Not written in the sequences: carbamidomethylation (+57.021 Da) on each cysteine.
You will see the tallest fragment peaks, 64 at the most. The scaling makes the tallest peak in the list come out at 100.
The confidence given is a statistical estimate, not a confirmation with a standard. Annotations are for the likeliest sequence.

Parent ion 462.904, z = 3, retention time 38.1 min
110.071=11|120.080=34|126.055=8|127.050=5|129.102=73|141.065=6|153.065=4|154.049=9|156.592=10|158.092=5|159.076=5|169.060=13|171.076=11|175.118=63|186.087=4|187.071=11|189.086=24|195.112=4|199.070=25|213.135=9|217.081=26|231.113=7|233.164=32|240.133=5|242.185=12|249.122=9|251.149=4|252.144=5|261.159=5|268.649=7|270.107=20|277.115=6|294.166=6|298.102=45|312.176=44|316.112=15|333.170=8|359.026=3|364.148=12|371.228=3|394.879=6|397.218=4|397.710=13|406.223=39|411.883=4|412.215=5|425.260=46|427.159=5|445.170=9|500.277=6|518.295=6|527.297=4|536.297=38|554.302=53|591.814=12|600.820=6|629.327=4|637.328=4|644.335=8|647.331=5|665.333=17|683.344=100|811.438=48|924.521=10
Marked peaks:
m/z 175.12: y1 +R
m/z 312.18: y2 +H
m/z 156.59: y2(2+)
m/z 425.26: y3 +L
m/z 213.14: y3(2+)
m/z 554.30: y4 +E
m/z 683.34: y5 +E
m/z 811.44: y6 +K
m/z 406.22: y6(2+)
m/z 924.52: y7 +L
m/z 536.30: y8(2+) +F
m/z 600.82: y9(2+) +E
m/z 644.34: y10(2+) +S
m/z 187.07: b2 +[Acetyl]-GS
m/z 316.11: b3 +E
m/z 158.09: y1-NH3
m/z 294.17: y2-H2O
m/z 268.65: y4-H2O(2+)
m/z 665.33: y5-H2O
m/z 333.17: y5-H2O(2+)
m/z 397.22: y6-H2O(2+)
m/z 397.71: y6-NH3(2+)
m/z 527.30: y8-H2O(2+)
m/z 591.81: y9-H2O(2+)
m/z 169.06: b2-H2O
m/z 298.10: b3-H2O
m/z 445.17: b4-H2O
m/z 159.08: a2
m/z 189.09: internal SE-CO
m/z 199.07: internal SE-H2O
m/z 217.08: internal SE
m/z 233.16: internal FL-CO
m/z 242.19: internal LK
m/z 249.12: internal EF-CO
m/z 251.15: internal LH
m/z 261.16: internal FL
m/z 277.12: internal EF
m/z 364.15: internal SEF
m/z 371.23: internal LKE
m/z 518.30: internal EFLK
m/z 110.07: imm. H
m/z 120.08: imm. F
Candidates, best first:
1. [Acetyl]-GSEFLKEELHR [almost certain]
Modified residues: acetylation on the N-terminus
Elemental formula: C61H95N17O20
Bonds covered: 10 of 10
Protein match: Guanine nucleotide exchange factor for Rab-3A (RAB3IL1, Q8TBN0)
Species: Homo sapiens
Precursor neutral mass: 1385.690 Da
Residues the ladder does not order: none

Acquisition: Derived from Homo sapiens. The digesting enzyme was trypsin. Fragmentation method: HCD.